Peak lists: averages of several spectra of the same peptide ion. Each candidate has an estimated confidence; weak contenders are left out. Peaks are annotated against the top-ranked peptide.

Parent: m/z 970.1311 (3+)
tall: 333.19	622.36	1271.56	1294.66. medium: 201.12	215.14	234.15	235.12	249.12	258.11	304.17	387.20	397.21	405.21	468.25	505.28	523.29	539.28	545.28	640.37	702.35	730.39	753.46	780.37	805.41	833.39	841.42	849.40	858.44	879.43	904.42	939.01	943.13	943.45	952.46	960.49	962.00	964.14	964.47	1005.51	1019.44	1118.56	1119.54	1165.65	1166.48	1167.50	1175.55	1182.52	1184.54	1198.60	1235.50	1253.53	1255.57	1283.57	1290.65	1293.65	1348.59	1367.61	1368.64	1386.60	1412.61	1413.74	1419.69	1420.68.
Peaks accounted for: 333.19 [y(2)+ +WK]; 545.28 [y(4)+ +PD]; 730.39 [y(6)+ +GK]; 1005.51 [y(8)+ +FQ]; 1118.56 [y(9)+ +L]; 1290.65 [y(11)+ +GD]; 1419.69 [y(12)+ +E]; 1175.55 [y(20)++]; 858.44 [b(8)+]; 952.46 [b(17)++]; 1182.52 [b(21)++]; 841.42 [b(8)-NH3+]; 943.45 [b(17)-H2O++]; 964.14 [precursor-H2O+++]; 964.47 [precursor-NH3+++]; 1420.68 [y(12)+ iso1]
Top candidate: TEKEAIDAGTTWWEGDLFQGKPDWK
Est. probability: 0.75
Other candidates: TEKEAIN[+0.9840]AGTTWWEGDLFQGKPDWK (prob. 0.15)

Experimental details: Taxonomy: Escherichia coli. Frag. method: HCD.